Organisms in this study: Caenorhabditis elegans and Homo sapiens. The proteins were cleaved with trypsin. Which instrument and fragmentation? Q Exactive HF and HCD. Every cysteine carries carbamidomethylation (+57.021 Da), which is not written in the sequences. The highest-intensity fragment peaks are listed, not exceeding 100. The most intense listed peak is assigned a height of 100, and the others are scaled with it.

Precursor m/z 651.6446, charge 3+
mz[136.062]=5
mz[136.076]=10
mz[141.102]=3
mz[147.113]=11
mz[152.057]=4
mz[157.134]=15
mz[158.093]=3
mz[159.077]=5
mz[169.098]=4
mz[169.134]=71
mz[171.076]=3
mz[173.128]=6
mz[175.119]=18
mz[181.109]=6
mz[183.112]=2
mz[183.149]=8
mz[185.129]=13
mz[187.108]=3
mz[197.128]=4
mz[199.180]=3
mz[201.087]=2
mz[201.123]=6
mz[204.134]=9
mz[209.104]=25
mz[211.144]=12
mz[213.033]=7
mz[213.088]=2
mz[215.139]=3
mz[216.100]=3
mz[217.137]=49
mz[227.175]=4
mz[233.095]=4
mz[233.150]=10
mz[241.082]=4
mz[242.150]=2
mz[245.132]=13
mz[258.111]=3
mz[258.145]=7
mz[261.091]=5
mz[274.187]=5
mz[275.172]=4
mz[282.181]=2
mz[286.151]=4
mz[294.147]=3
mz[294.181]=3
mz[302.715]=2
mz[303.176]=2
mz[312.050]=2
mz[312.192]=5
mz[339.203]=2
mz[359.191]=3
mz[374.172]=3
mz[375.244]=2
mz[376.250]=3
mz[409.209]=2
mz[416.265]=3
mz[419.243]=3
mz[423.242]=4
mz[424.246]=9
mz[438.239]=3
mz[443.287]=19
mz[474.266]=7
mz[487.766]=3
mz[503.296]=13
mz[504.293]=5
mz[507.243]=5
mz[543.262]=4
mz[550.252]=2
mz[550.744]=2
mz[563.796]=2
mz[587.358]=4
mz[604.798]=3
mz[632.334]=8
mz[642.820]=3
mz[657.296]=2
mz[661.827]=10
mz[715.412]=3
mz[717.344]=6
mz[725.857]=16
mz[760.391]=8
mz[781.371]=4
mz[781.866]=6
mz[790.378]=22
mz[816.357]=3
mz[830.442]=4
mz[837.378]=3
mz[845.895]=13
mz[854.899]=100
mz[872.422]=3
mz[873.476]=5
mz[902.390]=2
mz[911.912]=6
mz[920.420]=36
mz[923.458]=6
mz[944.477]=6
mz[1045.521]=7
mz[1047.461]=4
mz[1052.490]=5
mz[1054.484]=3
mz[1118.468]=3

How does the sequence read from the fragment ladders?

Converting the precursor at m/z 651.6446 (3+) to neutral mass gives 1951.912 Da.

y series, reading in from the C-terminus, initial value water plus a proton (19.018):
y1 175.119: +156.101 = R
y2 303.176: +128.057 = Q
y3 416.265: +113.089 = L/I
y4 503.296: +87.031 = S
y5 632.334: +129.038 = E
y6 760.391: +128.057 = Q
y7 923.458: +163.067 = Y
y8 1052.490: +129.032 = E
MH+ minus the last y ion: 900.43 = a stretch that the mass alone does not identify

b ladder (N-terminus first), start = proton (1.007):
b2 245.132: +244.125 = a gap, perhaps F + P, or L/I + M
b3 374.172: +129.040 = E

Joining the ladders at b 374.172 and y 1052.490: 527.26 = a stretch that the mass alone does not identify

Result: {244.125}E{527.26}EYQESLQR, incomplete where a mass is shown. Each L may be isoleucine.

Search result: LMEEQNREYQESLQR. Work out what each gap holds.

LM accounts for the 244.125 gap (calc. 244.125).
EQNR accounts for the 527.26 gap (calc. 527.245).
The peptide's calculated mass is 1951.906 Da.

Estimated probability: 0.99
Fragment annotation: 136.076 (imm. Y), 158.093 (y1-NH3), 173.128 (internal-SL-CO), 175.119 (y1), 183.112 (internal-SL-H2O), 201.123 (internal-SL), 217.137 (a2), 233.095 (internal-ME-CO), 242.150 (internal-LQ), 245.132 (b2), 258.111 (internal-EQ), 261.091 (internal-ME), 286.151 (y2-NH3), 303.176 (y2), 374.172 (b3), 416.265 (y3), 503.296 (y4), 604.798 (y9++), 632.334 (y5), 661.827 (y10++), 717.344 (y11-NH3++), 725.857 (y11++), 760.391 (y6), 781.371 (y12-H2O++), 781.866 (y12-NH3++), 790.378 (y12++), 845.895 (y13-H2O++), 854.899 (y13++), 911.912 (y14-NH3++), 920.420 (y14++), 923.458 (y7), 1052.490 (y8)